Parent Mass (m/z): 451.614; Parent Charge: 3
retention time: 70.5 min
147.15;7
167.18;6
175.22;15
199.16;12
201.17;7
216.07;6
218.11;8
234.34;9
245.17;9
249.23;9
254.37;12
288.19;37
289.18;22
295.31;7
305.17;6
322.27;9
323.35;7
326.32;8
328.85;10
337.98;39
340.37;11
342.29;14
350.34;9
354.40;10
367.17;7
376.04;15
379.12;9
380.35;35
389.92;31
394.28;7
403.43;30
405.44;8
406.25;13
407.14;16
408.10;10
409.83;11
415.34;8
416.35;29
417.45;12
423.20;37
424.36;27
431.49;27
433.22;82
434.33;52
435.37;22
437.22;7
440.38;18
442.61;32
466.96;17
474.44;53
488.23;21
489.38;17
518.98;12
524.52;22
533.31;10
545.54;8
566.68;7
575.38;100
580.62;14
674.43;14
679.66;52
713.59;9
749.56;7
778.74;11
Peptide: (+57.02)-LKLPAVVTADLR
Conf.: speculative, 35%
Could also be: LK(+57.02)LPAVVTADLR [speculative, 35%]
Positional isomers that this scan does not fully resolve.
Precursor neutral mass: 1351.820 Da
Marked peaks for the leading candidate:
147.15;7 <none>
167.18;6 <none>
175.22;15 <y1>
199.16;12 <none>
201.17;7 <none>
216.07;6 <none>
218.11;8 <none>
234.34;9 <none>
245.17;9 <none>
249.23;9 <none>
254.37;12 <none>
288.19;37 <y2>
289.18;22 <none>
295.31;7 <none>
305.17;6 <none>
322.27;9 <none>
323.35;7 <none>
326.32;8 <none>
328.85;10 <none>
337.98;39 <y6++>
340.37;11 <b6++>
342.29;14 <none>
350.34;9 <none>
354.40;10 <none>
367.17;7 <none>
376.04;15 <none>
379.12;9 <none>
380.35;35 <none>
389.92;31 <b7++>
394.28;7 <none>
403.43;30 <y3>
405.44;8 <none>
406.25;13 <none>
407.14;16 <none>
408.10;10 <none>
409.83;11 <none>
415.34;8 <none>
416.35;29 <none>
417.45;12 <none>
423.20;37 <y8++>
424.36;27 <none>
431.49;27 <none>
433.22;82 <none>
434.33;52 <none>
435.37;22 <none>
437.22;7 <none>
440.38;18 <b8++>
442.61;32 <none>
466.96;17 <none>
474.44;53 <y4>
488.23;21 <none>
489.38;17 <none>
518.98;12 <none>
524.52;22 <none>
533.31;10 <b10++>
545.54;8 <none>
566.68;7 <none>
575.38;100 <y5>
580.62;14 <b5>
674.43;14 <y6>
679.66;52 <b6>
713.59;9 <none>
749.56;7 <none>
778.74;11 <b7>

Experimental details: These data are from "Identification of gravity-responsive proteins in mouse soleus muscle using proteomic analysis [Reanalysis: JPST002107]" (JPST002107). Sample source (organism): Mus musculus. The sample: strain: C57BL/6J; material: soleus muscle; treatment: spaceflight. Proteins were proteolysed with trypsin. Mass spectrometer: LTQ Orbitrap Elite. The fragment scans are low resolution (about ±0.5 m/z).